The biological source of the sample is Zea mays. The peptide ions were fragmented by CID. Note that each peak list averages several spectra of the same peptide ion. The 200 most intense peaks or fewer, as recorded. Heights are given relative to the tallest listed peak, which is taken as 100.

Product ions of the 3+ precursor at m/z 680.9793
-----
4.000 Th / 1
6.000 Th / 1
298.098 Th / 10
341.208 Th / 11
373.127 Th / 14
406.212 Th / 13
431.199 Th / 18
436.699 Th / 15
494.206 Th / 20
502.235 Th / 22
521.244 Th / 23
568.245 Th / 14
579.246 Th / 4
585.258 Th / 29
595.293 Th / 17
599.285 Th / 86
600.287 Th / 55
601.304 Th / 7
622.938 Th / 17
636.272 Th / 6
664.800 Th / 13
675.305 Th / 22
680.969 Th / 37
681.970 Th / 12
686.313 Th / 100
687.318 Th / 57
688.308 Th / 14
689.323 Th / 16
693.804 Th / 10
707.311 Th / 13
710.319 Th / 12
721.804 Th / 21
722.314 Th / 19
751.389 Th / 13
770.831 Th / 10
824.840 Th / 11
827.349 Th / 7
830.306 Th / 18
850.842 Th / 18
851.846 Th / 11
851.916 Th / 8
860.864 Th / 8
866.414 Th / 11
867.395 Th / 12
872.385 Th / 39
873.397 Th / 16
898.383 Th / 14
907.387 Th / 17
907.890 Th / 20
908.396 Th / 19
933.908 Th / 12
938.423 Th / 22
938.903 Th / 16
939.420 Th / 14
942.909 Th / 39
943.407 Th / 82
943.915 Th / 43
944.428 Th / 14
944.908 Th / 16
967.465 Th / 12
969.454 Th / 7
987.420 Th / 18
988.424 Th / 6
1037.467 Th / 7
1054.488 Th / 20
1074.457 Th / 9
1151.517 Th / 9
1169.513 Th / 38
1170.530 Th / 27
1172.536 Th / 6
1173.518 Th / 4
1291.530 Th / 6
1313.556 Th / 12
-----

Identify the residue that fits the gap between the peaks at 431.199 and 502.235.
The spacing of 71.036 matches alanine (A), whose residue mass is 71.037.

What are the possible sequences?
GVAIC[Carbamidomethyl]HLDTSDWSPAHGAF, high, 99%

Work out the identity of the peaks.
298.10 = int C[Carbamidomethyl]H | 341.21 = b4+ | 431.20 = y4+ | 436.70 = y8++ | 494.21 = y9++ | 502.24 = y5+ | 579.25 = y11-H2O++ | 585.26 = b11++ | 599.29 = y6+ | 600.29 = y6+ 13C | 675.31 = prec-NH3+++ | 680.97 = prec+++ | 686.31 = y7+ | 687.32 = y7+ 13C | 721.80 = b13++ | 722.31 = b13++ 13C | 751.39 = b7+ | 770.83 = y14++ | 850.84 = y15++ | 866.41 = b8+ | 872.39 = y8+ | 873.40 = y8+ 13C | 898.38 = y16-H2O++ | 907.39 = y16++ | 907.89 = y16++ 13C | 908.40 = y16++ 13C2 | 933.91 = y17-H2O++ | 938.42 = b18++ | 942.91 = y17++ | 943.41 = y17++ 13C | 943.92 = y17++ 13C2 | 944.43 = y17++ 13C3 | 967.47 = b9+ | 987.42 = y9+ | 988.42 = y9+ 13C | 1054.49 = b10+ | 1074.46 = y10+ | 1151.52 = b11-H2O+ | 1169.51 = b11+ | 1170.53 = b11+ 13C

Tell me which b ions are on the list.
b4, b7, b8, b9, b10, b11, b13 and b18.

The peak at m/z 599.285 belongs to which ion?
You are looking at y6+ at m/z 599.285, which corresponds to the last 6 residues (PAHGAF), charge 1+.